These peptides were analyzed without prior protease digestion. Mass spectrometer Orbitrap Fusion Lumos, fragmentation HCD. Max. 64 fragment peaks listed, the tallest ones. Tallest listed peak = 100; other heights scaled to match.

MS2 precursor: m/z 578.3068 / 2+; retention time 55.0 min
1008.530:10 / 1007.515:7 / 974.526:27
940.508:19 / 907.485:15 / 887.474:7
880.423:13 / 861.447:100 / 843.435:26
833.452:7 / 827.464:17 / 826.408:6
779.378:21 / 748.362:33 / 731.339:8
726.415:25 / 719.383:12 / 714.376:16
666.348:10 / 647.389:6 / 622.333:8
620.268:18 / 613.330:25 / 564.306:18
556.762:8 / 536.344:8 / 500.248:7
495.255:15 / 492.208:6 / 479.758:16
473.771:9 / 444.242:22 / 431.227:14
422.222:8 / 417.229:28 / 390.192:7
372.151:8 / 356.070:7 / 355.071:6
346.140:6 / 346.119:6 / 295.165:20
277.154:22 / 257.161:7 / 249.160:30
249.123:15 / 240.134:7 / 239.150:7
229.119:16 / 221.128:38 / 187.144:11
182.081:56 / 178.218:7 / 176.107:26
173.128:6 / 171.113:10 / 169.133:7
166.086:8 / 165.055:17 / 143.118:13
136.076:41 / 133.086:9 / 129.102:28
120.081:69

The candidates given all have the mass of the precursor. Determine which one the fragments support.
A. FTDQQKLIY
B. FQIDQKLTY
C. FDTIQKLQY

A, FTDQQKLIY. Count of matched b and y ions: 12 for A, 3 for B and 3 for C.

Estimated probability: 99%
Peaks accounted for:
- 182.081: y1
- 295.165: y2
- 536.344: y4
- 907.485: y7
- 1008.530: y8
- 249.123: b2
- 492.208: b4
- 620.268: b5
- 748.362: b6
- 861.447: b7
- 431.227: b7++
- 974.526: b8
- 277.154: y2-H2O
- 346.140: b3-H2O
- 731.339: b6-NH3
- 843.435: b7-H2O
- 422.222: b7-H2O++
- 221.128: a2
- 833.452: a7
- 257.161: int QK
- 372.151: int DQQ
- 500.248: int DQQK
- 120.081: Imm-F
- 136.076: Imm-Y